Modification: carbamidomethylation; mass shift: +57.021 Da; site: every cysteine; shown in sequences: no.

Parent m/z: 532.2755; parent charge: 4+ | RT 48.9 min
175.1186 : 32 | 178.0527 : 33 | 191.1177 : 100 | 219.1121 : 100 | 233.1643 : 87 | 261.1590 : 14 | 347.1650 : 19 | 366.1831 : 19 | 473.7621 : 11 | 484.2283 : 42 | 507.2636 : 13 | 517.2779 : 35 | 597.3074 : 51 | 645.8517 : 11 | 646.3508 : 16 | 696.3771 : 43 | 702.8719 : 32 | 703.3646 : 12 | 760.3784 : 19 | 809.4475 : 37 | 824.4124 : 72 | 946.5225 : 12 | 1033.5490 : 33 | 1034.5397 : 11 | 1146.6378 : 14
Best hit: FAFLGADNGSISHLVLHGDR [99%]
Modified residues: none; Formula: C95H144N28O28; Calculated mass: 2125.0705 Da; Precursor mass error: +1.1 ppm; Explained intensity: 94%; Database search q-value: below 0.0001; Measured neutral mass: 2125.073 Da; Stretches of unproven order: F1-A2, G5-A6, G9-S10, G18-D19
Fragment ions: 175.1186 (y1) | 191.1177 (a2) | 219.1121 (b2) | 233.1643 (int FL-CO) | 261.1590 (int FL) | 347.1650 (y3) | 366.1831 (b3) | 473.7621 (y8^2) | 484.2283 (y4) | 507.2636 (y14^3) | 517.2779 (y9^2) | 597.3074 (y5) | 645.8517 (y12^2) | 646.3508 (y12^2 M+1) | 696.3771 (y6) | 702.8719 (y13^2) | 760.3784 (y14^2) | 809.4475 (y7) | 824.4124 (y16^2) | 946.5225 (y8) | 1033.5490 (y9) | 1146.6378 (y10)

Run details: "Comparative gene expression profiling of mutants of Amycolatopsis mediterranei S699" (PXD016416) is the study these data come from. The biological material was derived from Amycolatopsis mediterranei S699. The sample: material: cells. Enzyme used for proteolysis: trypsin. Instrument | Q Exactive.